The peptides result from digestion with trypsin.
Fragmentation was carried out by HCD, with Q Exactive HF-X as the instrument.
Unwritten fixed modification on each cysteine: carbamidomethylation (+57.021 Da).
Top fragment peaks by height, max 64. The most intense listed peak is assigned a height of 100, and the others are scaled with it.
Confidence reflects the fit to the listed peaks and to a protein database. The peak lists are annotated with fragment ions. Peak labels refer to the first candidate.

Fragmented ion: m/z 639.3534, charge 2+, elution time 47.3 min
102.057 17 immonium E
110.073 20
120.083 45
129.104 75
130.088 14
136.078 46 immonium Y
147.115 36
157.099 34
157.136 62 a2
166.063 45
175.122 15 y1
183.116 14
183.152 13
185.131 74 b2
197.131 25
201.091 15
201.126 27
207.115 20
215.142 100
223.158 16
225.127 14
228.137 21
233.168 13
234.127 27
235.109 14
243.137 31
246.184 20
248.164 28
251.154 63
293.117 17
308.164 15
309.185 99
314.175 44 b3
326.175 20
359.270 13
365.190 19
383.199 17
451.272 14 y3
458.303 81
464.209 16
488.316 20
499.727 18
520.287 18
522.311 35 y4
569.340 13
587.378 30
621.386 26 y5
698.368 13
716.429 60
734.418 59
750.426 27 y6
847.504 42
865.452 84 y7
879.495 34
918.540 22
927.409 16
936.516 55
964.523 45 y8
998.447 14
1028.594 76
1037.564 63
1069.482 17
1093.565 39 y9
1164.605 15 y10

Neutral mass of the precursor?
M = (m/z − 1.00728) × 2 = 1276.692 Da.

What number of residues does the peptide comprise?
11 amino acid residues.

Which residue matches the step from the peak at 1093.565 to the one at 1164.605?
They sit 71.040 apart, and that matches alanine (A) (residue mass 71.037).

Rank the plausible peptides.
1) LAEVDEVAYIR (0.90)
Probably mixed in: ELTGYEVEIVK, 2+, precursor 640.35. Ions: y1 147.115, b2 243.137, y2 246.184, y3 359.270, y4 488.316, y6 716.429, y7 879.495, y8 936.516, y9 1037.564